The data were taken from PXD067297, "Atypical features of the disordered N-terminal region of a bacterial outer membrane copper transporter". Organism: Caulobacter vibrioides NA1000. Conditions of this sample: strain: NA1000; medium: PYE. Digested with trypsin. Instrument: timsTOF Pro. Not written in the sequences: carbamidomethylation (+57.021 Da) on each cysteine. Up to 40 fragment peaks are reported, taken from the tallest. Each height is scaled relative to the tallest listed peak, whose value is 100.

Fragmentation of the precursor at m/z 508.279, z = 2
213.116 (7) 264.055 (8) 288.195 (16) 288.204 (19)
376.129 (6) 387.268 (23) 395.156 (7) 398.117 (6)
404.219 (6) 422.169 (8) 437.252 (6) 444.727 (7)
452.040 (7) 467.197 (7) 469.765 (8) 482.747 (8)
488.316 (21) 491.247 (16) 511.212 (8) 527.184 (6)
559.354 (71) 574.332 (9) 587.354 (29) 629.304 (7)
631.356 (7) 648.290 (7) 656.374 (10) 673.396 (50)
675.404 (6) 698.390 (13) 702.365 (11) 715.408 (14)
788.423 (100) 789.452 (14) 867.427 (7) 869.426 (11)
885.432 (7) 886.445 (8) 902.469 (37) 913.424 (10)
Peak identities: 288.204 (y2 +LR), 387.268 (y3 +V), 488.316 (y4 +T), 559.354 (y5 +A), 673.396 (y6 +N), 788.423 (y7 +D), 902.469 (y8 +N), 656.374 (y6-17), 885.432 (y8-17), 511.212 (b5-17)
Peptide candidates:
- LNDNATVLR	confident
Calculated monoisotopic mass: 1014.5458 Da
Matched intensity: 55%
Order taken from the database: L8-R9